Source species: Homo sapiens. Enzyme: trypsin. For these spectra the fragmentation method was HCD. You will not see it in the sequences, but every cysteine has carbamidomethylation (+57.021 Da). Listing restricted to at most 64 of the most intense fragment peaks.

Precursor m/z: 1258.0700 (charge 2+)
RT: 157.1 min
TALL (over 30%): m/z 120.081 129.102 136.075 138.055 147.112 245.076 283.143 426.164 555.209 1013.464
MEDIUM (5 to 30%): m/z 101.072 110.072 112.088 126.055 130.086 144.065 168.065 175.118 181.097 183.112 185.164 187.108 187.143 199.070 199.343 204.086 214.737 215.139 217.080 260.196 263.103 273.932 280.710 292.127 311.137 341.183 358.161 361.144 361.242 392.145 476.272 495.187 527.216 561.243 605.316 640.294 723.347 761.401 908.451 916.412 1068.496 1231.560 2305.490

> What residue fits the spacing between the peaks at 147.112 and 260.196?
The gap is 113.084, which matches leucine or isoleucine (L/I), residue mass 113.084.

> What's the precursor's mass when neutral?
That works out to 2514.125 Da: (m/z − 1.00728) × 2.

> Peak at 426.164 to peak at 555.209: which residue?
Here the gap is 129.045, a match for glutamate (E) with its residue mass of 129.043.

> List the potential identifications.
{"YFDEISQDTGKYCFGVEDTLK": "confident"}

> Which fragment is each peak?
101.072 [immonium Q] | 120.081 [immonium F] | 129.102 [y1-H2O] | 130.086 [y1-NH3] | 136.075 [immonium Y] | 147.112 [y1] | 187.143 [int(TL-CO)] | 199.070 [int(DT-H2O)] | 215.139 [int(TL)] | 217.080 [int(DT)] | 245.076 [int(DE)] | 260.196 [y2] | 263.103 [int(FD)] | 283.143 [a2] | 311.137 [b2] | 358.161 [int(DEI)] | 361.242 [y3] | 392.145 [int(FDE)] | 426.164 [b3] | 476.272 [y4] | 555.209 [b4] | 605.316 [y5] | 761.401 [y7] | 1068.496 [y9] | 1231.560 [y10]

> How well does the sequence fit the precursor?
Using the theoretical m/z of 1258.0703, one obtains an error of -0.2 ppm.